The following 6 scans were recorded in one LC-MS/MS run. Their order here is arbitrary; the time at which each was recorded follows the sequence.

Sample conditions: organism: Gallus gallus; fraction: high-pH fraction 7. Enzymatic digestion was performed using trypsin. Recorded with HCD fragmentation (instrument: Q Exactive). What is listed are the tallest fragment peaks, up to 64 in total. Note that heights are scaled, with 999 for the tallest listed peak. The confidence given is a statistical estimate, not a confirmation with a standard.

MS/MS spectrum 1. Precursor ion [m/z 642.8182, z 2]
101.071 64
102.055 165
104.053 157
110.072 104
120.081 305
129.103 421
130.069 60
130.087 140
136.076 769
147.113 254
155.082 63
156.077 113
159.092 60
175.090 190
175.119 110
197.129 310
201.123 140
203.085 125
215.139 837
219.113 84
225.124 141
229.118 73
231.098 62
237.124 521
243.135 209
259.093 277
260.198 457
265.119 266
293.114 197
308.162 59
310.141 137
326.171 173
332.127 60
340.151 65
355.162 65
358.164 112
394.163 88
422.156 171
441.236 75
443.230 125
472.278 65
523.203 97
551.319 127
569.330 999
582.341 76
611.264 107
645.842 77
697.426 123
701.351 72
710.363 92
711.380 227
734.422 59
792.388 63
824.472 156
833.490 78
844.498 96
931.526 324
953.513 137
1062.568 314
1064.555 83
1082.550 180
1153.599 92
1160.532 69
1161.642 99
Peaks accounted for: 175.12 y1+ +R, 582.34 y4+ +FFI, 711.38 y5+ +E, 824.47 y6+ +I, 953.51 y7+ +E, 1082.55 y8+ +E, 1153.60 y9+ +A, 203.09 b2+ +MA, 332.13 b3+ +E, 1064.56 y8-H2O+, 175.09 a2+, 102.06 immonium E, 104.05 immonium M, 120.08 immonium F
Rank 1: MAEEIEFFIR
Reliability: 0.99
Looks chimeric with: ELTYEEVMSFKPPDLK (3+, m/z 642.65): 147.11 y1+, 243.14 b2+, 260.20 y2+, 472.28 y4+, 569.33 y5+, 697.43 y6+, 844.50 y7+, 931.53 y8+, 1062.57 y9+, 1161.64 y10+
tR = 162.0 min

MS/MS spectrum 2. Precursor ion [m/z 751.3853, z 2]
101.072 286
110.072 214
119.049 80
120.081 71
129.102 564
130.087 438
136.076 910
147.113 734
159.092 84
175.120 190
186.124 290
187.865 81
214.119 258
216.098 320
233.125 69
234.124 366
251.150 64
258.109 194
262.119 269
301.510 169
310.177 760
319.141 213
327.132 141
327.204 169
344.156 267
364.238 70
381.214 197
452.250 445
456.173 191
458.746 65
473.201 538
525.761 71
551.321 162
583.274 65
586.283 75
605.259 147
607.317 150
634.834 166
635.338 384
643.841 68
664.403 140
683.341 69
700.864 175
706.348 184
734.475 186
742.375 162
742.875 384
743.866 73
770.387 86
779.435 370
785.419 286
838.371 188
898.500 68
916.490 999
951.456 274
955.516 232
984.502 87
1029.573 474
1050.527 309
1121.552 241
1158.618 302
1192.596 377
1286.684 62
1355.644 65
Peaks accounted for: 147.11 y1+ +K, 310.18 y2+ +Y, 381.21 y3+ +A, 452.25 y4+ +A, 551.32 y5+ +V, 664.40 y6+ +L, 779.44 y7+ +D, 916.49 y8+ +H, 458.75 y8++, 1029.57 y9+ +I, 1158.62 y10+ +E, 1286.68 y11+ +Q, 643.84 y11++, 700.86 y12++ +N, 216.10 b2+ +TN, 344.16 b3+ +Q, 473.20 b4+ +E, 586.28 b5+ +I, 838.37 b7+ +HD, 951.46 b8+ +L, 1050.53 b9+ +V, 525.76 b9++, 1121.55 b10+ +A, 1192.60 b11+ +A, 1355.64 b12+ +Y, 129.10 y1-H2O+, 130.09 y1-NH3+, 634.83 y11-H2O++, 327.13 b3-NH3+, 456.17 b4-NH3+, 742.38 precursor-H2O++, 742.88 precursor-NH3++, 251.15 IH internal, 258.11 QE internal, 101.07 immonium Q, 110.07 immonium H, 136.08 immonium Y
Rank 1: TNQEIHDLVAAYK
Reliability: 0.99
tR = 92.9 min

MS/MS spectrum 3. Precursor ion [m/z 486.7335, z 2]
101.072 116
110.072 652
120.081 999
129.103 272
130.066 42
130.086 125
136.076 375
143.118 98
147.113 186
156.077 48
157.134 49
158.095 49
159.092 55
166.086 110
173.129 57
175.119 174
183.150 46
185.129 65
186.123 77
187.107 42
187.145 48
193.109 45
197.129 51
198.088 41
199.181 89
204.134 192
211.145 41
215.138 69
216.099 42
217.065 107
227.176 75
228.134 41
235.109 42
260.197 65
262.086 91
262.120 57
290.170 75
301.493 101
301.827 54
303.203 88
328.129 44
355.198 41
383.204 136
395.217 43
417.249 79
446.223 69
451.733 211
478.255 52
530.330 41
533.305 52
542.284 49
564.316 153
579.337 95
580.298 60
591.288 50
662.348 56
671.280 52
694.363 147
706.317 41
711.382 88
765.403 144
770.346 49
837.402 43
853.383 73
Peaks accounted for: 147.11 y1+ +K, 204.13 y2+ +G, 303.20 y3+ +V, 417.25 y4+ +N, 564.32 y5+ +F, 711.38 y6+ +F, 262.09 b2+ +M[+15.9949]N, 129.10 y1-H2O+, 130.09 y1-NH3+, 186.12 y2-H2O+, 187.11 y2-NH3+, 694.36 y6-NH3+, 198.09 b2-CH4SO+, 120.08 immonium F
Rank 1: M[+15.9949]NFFNVGK
Reliability: 0.99
tR = 90.4 min

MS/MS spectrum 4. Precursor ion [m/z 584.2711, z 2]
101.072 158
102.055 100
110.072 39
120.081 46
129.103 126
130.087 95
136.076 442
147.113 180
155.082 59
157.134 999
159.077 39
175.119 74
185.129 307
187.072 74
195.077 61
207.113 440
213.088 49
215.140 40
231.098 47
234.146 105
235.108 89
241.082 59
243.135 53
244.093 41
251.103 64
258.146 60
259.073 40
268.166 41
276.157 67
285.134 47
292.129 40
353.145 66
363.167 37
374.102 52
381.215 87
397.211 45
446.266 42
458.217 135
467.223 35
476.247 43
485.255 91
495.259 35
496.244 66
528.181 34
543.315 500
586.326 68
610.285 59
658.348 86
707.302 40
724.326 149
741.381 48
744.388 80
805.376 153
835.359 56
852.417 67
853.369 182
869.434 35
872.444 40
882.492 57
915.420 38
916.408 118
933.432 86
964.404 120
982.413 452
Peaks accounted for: 147.11 y1+ +K, 276.16 y2+ +E, 446.27 y4+ +GL, 543.32 y5+ +P, 658.35 y6+ +D, 805.38 y7+ +M[+15.9949], 933.43 y8+ +Q, 467.22 y8++, 235.11 b2+ +AY, 363.17 b3+ +Q, 129.10 y1-H2O+, 130.09 y1-NH3+, 258.15 y2-H2O+, 741.38 y7-CH4SO+, 869.43 y8-CH4SO+, 915.42 y8-H2O+, 916.41 y8-NH3+, 458.22 y8-H2O++, 207.11 a2+, 268.17 PGL internal, 397.21 PGLE internal, 101.07 immonium Q, 102.06 immonium E, 136.08 immonium Y
Rank 1: AYQM[+15.9949]DPGLEK
Reliability: 0.99
tR = 45.1 min

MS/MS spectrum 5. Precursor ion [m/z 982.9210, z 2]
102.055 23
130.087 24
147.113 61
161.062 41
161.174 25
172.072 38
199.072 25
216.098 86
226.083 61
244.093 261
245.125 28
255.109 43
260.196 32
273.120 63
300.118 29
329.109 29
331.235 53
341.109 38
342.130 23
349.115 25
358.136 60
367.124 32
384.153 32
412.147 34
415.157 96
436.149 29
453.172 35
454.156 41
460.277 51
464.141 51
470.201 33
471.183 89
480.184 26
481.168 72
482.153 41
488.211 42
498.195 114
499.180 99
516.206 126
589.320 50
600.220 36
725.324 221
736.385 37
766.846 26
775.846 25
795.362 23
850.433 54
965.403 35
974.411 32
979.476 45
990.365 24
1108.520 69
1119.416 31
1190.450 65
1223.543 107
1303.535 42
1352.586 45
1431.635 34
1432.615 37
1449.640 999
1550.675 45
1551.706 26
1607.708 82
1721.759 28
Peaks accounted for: 147.11 y1+ +K, 260.20 y2+ +I, 331.24 y3+ +A, 460.28 y4+ +E, 589.32 y5+ +E, 736.39 y6+ +F, 850.43 y7+ +N, 979.48 y8+ +E, 1108.52 y9+ +E, 1223.54 y10+ +D, 1352.59 y11+ +E, 1449.64 y12+ +P, 725.32 y12++, 1550.68 y13+ +T, 775.85 y13++, 1607.71 y14+ +G, 1721.76 y15+ +N, 244.09 b2+ +NE, 358.14 b3+ +N, 415.16 b4+ +G, 516.21 b5+ +T, 130.09 y1-NH3+, 1431.64 y12-H2O+, 1432.62 y12-NH3+, 766.85 y13-H2O++, 226.08 b2-H2O+, 341.11 b3-NH3+, 498.20 b5-H2O+, 499.18 b5-NH3+, 216.10 a2+, 488.21 a5+, 974.41 precursor-NH3++, 172.07 NG internal, 255.11 NGT-H2O internal, 273.12 NGT internal, 342.13 PED internal, 600.22 PEDEE internal, 102.06 immonium E
Rank 1: NENGTPEDEENFEEAIK
Reliability: 0.99
tR = 93.9 min

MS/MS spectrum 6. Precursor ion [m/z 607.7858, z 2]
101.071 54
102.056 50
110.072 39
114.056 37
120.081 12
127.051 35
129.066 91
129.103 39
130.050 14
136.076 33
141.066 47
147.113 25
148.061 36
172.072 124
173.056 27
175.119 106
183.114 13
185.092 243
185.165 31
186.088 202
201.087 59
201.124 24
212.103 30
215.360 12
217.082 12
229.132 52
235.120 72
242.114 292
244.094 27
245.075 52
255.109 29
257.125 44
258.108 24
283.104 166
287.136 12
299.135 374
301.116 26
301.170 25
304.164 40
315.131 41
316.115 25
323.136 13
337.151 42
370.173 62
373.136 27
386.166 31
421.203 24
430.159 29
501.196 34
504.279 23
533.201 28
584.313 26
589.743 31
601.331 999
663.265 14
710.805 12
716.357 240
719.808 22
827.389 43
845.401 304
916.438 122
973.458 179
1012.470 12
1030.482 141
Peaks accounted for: 175.12 y1+ +R, 304.16 y2+ +E, 504.28 y4+ +SL, 601.33 y5+ +P, 716.36 y6+ +D, 845.40 y7+ +E, 916.44 y8+ +A, 973.46 y9+ +G, 1030.48 y10+ +G, 114.06 b1+ +[+42.0106]-A, 185.09 b2+ +A, 242.11 b3+ +G, 299.14 b4+ +G, 370.17 b5+ +A, 287.14 y2-NH3+, 827.39 y7-H2O+, 1012.47 y10-H2O+, 101.07 AG-CO internal, 129.07 AG internal, 183.11 SL-H2O internal, 186.09 AGG internal, 201.09 AE internal, 201.12 SL internal, 217.08 ED-CO internal, 245.08 ED internal, 257.13 AGGA internal, 258.11 GAE internal, 315.13 GGAE internal, 316.12 AED internal, 373.14 GAED internal, 102.06 immonium E
Rank 1: [+42.0106]-AAGGAEDPSLER
Reliability: 0.99
tR = 62.9 min